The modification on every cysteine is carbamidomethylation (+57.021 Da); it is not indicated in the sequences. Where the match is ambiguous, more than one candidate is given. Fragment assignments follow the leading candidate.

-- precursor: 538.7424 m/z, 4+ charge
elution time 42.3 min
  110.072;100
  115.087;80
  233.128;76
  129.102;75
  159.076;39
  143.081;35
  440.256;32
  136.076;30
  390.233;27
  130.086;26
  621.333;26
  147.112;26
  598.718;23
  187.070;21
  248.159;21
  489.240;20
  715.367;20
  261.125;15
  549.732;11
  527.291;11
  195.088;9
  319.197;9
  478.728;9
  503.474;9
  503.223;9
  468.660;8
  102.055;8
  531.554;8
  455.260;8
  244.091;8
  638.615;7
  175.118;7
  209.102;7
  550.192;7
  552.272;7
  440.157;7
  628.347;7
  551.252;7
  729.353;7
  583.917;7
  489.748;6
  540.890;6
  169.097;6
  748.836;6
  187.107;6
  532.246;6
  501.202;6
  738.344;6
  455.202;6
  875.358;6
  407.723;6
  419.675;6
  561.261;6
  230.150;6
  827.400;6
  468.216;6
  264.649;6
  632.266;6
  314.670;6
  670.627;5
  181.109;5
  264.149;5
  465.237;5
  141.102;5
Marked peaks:
- imm E, 102.055
- imm H, 110.072
- a2, 115.087
- y1-H2O, 129.102
- y1-NH3, 130.086
- imm Y, 136.076
- int(AP-CO), 141.102
- b2, 143.081
- y1, 147.112
- int(AP), 169.097
- int(HA-CO), 181.109
- y4-NH3++, 187.107
- int(GH), 195.088
- int(HA), 209.102
- y2-H2O, 230.150
- y2, 248.159
- y5++, 264.149
- y6++, 314.670
- y3, 319.197
- y4, 390.233
- y8++, 407.723
- int(PYGH), 455.202
- y9++, 465.237
- y18++++, 503.223
- y18++++ isotope, 503.474
- y5, 527.291
- y16+++, 583.917
- y18+++, 670.627
- y7, 715.367
- y14-H3PO4++, 729.353
Candidate: AAPYGHS(+79.97)RSSEDVSTHAATK [doubtful, 30%] or AAPYGHSRS(+79.97)SEDVSTHAATK [doubtful, 30%] or AAPYGHSRSS(+79.97)EDVSTHAATK [doubtful, 30%] or AAPY(+79.97)GHSRSSEDVSTHAATK [doubtful, 5%]
Protein match: SH2B adapter protein 2 (SH2B2, O14492); Residues: 109-128; Neutral mass: 2150.940 Da

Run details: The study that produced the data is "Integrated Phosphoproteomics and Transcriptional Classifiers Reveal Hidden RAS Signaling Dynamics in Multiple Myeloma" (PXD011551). Material from Homo sapiens was analysed. Recorded for this sample: health: multiple myeloma; strain: AMO-1; extract: phosphopeptide enrichment (Fe3+-IMAC). The peptides come from proteins digested with trypsin. Fragmentation was carried out by HCD, with Q Exactive Plus as the instrument.